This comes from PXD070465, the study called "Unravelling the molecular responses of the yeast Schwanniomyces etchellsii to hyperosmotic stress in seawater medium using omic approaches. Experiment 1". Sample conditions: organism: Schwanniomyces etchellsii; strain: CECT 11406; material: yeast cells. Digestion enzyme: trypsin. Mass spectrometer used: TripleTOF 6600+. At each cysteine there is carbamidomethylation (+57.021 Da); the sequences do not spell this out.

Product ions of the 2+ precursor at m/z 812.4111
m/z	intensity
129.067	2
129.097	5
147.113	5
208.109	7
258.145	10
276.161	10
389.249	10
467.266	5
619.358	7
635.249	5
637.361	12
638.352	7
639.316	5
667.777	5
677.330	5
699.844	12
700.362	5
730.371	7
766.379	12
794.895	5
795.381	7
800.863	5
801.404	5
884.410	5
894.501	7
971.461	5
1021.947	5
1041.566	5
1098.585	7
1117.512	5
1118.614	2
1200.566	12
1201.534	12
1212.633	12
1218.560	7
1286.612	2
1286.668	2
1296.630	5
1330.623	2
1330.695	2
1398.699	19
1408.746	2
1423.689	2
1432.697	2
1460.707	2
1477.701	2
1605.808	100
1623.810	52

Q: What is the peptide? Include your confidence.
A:
* QPWNGFKEFTIEK	99%

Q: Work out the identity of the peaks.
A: 1398.699 is y11, 637.361 is y5, 699.844 is y11 2+, 1212.633 is y10, 258.145 is y2-H2O, 208.109 is b2-H2O, 730.371 is internal-PWNGFK, 894.501 is y7, 1098.585 is y9, 1218.560 is b10-NH3, 147.113 is y1, 1041.566 is y8, 1117.512 is b9-NH3, 1477.701 is b12, 1460.707 is b12-NH3

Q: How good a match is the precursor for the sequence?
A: The mass error is -1.0 ppm, as the calculated m/z is 812.4119.